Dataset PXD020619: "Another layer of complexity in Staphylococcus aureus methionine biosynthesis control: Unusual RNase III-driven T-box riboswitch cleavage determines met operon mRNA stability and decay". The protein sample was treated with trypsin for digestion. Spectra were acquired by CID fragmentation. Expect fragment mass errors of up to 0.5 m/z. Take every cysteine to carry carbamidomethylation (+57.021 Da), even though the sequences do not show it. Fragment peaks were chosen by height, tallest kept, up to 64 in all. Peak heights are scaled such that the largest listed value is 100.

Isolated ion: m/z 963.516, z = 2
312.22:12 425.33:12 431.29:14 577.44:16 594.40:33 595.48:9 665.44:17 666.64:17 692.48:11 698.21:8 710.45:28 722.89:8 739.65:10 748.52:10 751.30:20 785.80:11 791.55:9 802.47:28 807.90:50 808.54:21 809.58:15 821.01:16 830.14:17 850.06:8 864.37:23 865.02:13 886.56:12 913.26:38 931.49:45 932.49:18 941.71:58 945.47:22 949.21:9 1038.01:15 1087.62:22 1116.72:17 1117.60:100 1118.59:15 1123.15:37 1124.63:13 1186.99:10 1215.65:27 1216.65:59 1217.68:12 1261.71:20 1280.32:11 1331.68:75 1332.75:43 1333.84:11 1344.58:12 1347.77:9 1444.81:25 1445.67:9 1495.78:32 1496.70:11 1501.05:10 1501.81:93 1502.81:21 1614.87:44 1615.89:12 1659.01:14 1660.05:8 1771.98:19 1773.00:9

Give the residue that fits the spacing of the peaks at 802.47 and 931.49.
Here the gap is 129.02, a match for glutamate (E) with its residue mass of 129.04.

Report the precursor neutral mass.
From (m/z − 1.00728) × 2 we get 1925.017 Da.

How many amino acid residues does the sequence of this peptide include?
Length: 16 residues.

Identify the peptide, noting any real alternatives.
1) TPILGLDVWEHAYYLK(+8.01) [99%]

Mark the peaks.
312.22 [b(3)] | 425.33 [b(4)] | 431.29 [y(3)] | 577.44 [b(6)-H2O] | 594.40 [y(4)] | 665.44 [y(5)] | 692.48 [b(7)-H2O] | 710.45 [b(7)] | 722.89 [y(11)(2+)] | 748.52 [b(13)(2+)] | 791.55 [b(8)-H2O] | 802.47 [y(6)] | 807.90 [y(13)(2+)] | 830.14 [b(14)(2+)] | 886.56 [b(15)(2+)] | 913.26 [y(15)(2+)] | 931.49 [y(7)] | 932.49 [y(7) iso1] | 1117.60 [y(8)] | 1118.59 [y(8) iso1] | 1124.63 [b(10)] | 1216.65 [y(9)] | 1217.68 [y(9) iso1] | 1261.71 [b(11)] | 1331.68 [y(10)] | 1444.81 [y(11)] | 1445.67 [y(11) iso1] | 1495.78 [b(13)] | 1496.70 [b(13) iso1] | 1501.81 [y(12)] | 1502.81 [y(12) iso1] | 1614.87 [y(13)] | 1615.89 [y(13) iso1] | 1659.01 [b(14)] | 1660.05 [b(14) iso1] | 1771.98 [b(15)] | 1773.00 [b(15) iso1]

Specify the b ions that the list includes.
b3, b4, b7, b10, b11, b13, b14 and b15.

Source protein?
Superoxide dismutase [Mn/Fe] 1 (sodA, P0A0J1), residues 155 to 170.